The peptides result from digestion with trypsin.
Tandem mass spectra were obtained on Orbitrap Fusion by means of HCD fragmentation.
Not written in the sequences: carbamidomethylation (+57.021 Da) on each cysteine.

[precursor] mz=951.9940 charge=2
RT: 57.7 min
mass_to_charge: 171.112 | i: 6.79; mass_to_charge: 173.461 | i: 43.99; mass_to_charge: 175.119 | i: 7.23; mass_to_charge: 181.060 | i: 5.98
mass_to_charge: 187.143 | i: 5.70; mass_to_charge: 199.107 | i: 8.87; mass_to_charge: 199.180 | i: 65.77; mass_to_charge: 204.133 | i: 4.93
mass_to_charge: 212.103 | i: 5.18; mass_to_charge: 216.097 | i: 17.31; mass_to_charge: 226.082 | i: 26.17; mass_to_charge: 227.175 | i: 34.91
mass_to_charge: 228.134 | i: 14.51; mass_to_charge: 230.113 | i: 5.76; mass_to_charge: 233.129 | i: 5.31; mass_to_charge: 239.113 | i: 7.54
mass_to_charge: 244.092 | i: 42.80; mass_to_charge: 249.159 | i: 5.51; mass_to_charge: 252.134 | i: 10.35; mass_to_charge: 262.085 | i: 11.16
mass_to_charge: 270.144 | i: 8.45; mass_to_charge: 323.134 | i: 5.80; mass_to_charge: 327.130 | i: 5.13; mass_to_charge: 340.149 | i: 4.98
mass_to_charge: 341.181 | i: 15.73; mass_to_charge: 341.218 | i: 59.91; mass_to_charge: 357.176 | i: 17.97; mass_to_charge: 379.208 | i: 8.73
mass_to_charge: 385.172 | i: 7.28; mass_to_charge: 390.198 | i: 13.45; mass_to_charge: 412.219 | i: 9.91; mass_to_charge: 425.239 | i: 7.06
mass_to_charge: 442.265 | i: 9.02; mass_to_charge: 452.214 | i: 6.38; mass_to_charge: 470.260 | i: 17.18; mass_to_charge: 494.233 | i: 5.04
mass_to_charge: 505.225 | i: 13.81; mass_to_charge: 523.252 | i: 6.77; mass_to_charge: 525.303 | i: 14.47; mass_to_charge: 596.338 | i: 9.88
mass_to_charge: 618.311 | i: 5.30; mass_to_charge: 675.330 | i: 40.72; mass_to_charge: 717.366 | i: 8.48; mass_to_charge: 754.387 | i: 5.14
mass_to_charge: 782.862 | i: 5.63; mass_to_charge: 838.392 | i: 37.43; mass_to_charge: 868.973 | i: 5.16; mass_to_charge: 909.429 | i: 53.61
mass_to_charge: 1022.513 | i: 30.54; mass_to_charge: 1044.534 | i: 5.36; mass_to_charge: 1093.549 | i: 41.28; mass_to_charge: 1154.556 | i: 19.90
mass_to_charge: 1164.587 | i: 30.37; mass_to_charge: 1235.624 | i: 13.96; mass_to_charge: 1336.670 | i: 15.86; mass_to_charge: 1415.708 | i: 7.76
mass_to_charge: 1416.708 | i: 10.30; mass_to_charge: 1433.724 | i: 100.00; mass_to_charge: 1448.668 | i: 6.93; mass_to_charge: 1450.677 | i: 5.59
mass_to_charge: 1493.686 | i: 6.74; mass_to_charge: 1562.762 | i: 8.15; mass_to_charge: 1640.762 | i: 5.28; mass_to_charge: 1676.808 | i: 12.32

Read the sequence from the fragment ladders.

The precursor's neutral mass is 1901.973 Da, given m/z 951.9940 and charge 2+.

Starting from water plus a proton (19.018), the y series reads from the C-terminus:
y ion 390.198: +371.180 = a gap, left open
y ion 505.225: +115.027 = D
y ion 618.311: +113.086 = L/I
y ion 675.330: +57.019 = G
y ion 838.392: +163.062 = Y
y ion 909.429: +71.037 = A
y ion 1022.513: +113.084 = L/I
y ion 1093.549: +71.036 = A
y ion 1164.587: +71.038 = A
y ion 1235.624: +71.037 = A
y ion 1336.670: +101.046 = T
y ion 1433.724: +97.054 = P
y ion 1562.762: +129.038 = E
y ion 1676.808: +114.046 = N
Interval from the last y ion to the full peptide (MH+): 226.17 = maybe L/I + L/I

b-ion series, N-terminus onward, starting at 1.007 (a proton):
b2 227.175: +226.168 = maybe L/I + L/I
b3 341.218: +114.043 = N
b4 470.260: +129.042 = E

Partial sequence: [226.168]NEPTAAALAYGLD[371.180]. Mass does not tell L from I, so L stands for either.

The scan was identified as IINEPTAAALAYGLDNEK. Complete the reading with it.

Gap 226.168 -> II (226.168)
Gap 371.180 -> NEK (371.180)
Peptide mass: 1901.973 Da (calculated).

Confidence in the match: almost certain, 99%
Fragment ions: y3+ 390.20; y4+ 505.23; y5+ 618.31; y6+ 675.33; y7+ 838.39; y8+ 909.43; y9+ 1022.51; y10+ 1093.55; y11+ 1164.59; y12+ 1235.62; y13+ 1336.67; y14+ 1433.72; y14++ 717.37; y15+ 1562.76; y16+ 1676.81; b2+ 227.18; b3+ 341.22; b4+ 470.26; y14-H2O+ 1415.71; y14-NH3+ 1416.71; a2+ 199.18; a4+ 442.27; internal-GL 171.11; internal-PT 199.11; internal-NE-CO 216.10; internal-NE-H2O 226.08; internal-IN 228.13; internal-NE 244.09; internal-PTA-H2O 252.13; internal-PTA 270.14; internal-PTAA 341.18; internal-INE 357.18; internal-PTAAA 412.22; internal-PTAAAL 525.30